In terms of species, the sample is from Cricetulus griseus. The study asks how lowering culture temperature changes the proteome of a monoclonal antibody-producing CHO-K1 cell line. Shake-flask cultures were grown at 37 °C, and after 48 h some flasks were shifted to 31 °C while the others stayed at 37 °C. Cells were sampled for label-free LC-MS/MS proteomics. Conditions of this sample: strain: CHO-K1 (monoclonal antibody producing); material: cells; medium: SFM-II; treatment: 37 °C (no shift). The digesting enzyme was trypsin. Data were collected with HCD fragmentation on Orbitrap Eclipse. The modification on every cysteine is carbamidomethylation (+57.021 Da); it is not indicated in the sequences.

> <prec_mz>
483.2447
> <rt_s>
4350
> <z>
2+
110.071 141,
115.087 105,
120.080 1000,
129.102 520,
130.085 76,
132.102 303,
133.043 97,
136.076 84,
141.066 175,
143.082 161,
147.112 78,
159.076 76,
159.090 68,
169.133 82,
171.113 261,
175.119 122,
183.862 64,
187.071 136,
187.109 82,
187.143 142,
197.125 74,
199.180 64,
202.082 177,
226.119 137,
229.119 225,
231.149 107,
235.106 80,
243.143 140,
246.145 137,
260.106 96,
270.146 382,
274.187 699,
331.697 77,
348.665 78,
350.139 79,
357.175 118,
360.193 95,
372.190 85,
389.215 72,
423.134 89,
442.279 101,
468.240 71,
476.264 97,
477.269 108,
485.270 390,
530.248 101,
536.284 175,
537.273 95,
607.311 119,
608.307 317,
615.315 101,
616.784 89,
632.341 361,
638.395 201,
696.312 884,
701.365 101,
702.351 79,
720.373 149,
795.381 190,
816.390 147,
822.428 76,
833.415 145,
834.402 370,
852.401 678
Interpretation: LGVCFDVR (confidence 0.99)
Formula: C42H68N12O12S; Theoretical neutral mass: 964.4800 Da; Error: -5.4 ppm; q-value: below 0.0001; Neutral mass: 964.475 Da; Order taken from the database: none
Ions assigned:
120.080  imm F
133.043  imm C(cam)
171.113  b2
175.119  y1
274.187  y2
348.665  y5^2
372.190  y3-NH3
389.215  y3
423.134  internal-CFD
536.284  y4
696.312  y5
795.381  y6
834.402  y7-H2O
852.401  y7